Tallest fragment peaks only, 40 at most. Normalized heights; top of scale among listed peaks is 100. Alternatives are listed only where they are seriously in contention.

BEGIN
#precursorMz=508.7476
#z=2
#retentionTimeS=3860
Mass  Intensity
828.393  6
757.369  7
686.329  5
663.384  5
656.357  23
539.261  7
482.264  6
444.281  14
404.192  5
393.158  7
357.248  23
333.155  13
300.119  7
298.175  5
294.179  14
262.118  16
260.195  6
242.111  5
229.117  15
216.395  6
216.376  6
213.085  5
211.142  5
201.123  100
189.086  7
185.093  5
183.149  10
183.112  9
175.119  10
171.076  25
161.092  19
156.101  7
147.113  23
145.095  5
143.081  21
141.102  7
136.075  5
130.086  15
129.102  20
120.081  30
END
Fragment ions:
147.113	y1 +K
294.179	y2 +F
539.261	y4 +NM
686.329	y5 +F
757.369	y6 +A
189.086	b2 +ST
129.102	y1-18
130.086	y1-17
171.076	b2-18
242.111	b3-18
161.092	a2
333.155	internal-AFN
393.158	internal-FNM
404.192	internal-AAFN
120.081	immonium F
Suggested sequence: STAAFNMFK
Confidence: very high
Mods: none | Elemental formula: C46H69N11O13S | Theoretical neutral mass: 1015.4797 Da | Precursor error: +0.9 ppm | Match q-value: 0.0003

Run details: The study's record names Candida albicans and Proteus mirabilis HI4320. The sample: strain: HI4320; medium: KBM cell culture medium; treatment: none (unconditioned medium); time: 5 h. For digestion, trypsin was used. The measurements were made on Q Exactive HF.